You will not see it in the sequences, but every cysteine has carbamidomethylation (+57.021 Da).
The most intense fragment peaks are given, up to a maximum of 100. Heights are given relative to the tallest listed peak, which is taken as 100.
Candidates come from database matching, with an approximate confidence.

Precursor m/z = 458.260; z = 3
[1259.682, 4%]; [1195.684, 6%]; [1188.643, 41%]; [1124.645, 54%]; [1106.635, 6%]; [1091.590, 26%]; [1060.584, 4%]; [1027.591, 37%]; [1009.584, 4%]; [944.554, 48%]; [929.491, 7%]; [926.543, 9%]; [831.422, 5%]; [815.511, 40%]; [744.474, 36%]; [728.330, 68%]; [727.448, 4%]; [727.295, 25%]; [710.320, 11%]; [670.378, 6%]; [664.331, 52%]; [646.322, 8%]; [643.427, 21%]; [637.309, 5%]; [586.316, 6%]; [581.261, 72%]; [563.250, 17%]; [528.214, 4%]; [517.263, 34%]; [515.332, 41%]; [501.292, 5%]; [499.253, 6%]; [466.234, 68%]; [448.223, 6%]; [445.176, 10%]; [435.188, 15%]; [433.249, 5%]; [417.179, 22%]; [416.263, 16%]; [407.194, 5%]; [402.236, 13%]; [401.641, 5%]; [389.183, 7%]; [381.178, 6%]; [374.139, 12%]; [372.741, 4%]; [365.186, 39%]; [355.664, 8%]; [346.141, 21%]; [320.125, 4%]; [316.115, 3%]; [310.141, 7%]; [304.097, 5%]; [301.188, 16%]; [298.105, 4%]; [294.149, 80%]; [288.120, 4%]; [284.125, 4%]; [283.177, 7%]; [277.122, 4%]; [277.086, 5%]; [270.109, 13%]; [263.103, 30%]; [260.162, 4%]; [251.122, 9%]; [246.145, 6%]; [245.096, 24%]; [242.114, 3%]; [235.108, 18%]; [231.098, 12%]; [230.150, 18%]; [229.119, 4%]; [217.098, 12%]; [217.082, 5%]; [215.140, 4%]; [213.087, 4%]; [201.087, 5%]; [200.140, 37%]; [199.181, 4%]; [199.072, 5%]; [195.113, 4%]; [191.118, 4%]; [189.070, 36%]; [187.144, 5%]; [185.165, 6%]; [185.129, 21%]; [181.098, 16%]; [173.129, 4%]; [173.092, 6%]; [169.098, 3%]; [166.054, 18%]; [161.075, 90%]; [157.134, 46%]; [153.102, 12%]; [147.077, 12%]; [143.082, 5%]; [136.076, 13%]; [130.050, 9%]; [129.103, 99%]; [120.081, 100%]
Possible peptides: {"LAPM[+15.9949]EATKVRIQ": "high, 99%"}
Modified residues: oxidation on M4; Chemical formula: C59H105N17O18S; Matched intensity: 29%; Bond coverage: 11 of 11; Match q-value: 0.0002; Precursor neutral mass: 1371.758 Da; Cleavage: one end was not made by the enzyme
Labelled peaks: 147.077: y1, 260.162: y2, 416.263: y3, 515.332: y4, 643.427: y5, 744.474: y6, 372.741: y6++, 815.511: y7, 944.554: y8, 1091.590: y9, 1188.643: y10, 1259.682: y11, 185.129: b2, 130.050: y1-NH3, 727.448: y6-NH3, 926.543: y8-H2O, 1027.591: y9-CH4SO, 1124.645: y10-CH4SO, 586.316: y10-NH3++, 1195.684: y11-CH4SO, 157.134: a2, 283.177: int ATK-H2O, 301.188: int ATK, 374.139: int PM[+15.9949]E, 445.176: int APM[+15.9949]E

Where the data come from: Sample organism: Caenorhabditis elegans. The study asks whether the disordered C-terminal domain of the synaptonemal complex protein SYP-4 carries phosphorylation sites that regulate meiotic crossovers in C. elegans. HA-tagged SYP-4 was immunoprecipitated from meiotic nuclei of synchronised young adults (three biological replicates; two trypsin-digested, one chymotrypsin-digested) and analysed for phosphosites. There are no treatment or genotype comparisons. Sample conditions: strain: syp-4::ha(ie29); gfp::cosa-1(meIs8); genotype: HA-tagged SYP-4, GFP-tagged COSA-1; material: meiotic nuclei from germline; time: young adult (48 hours after L1); medium: peptone-enriched nematode growth medium with E. coli OP50; treatment: bait: anti-HA antibody (SYP-4::HA); extract: anti-HA immunoprecipitation, in-gel digestion. Enzymatic digestion was performed using chymotrypsin.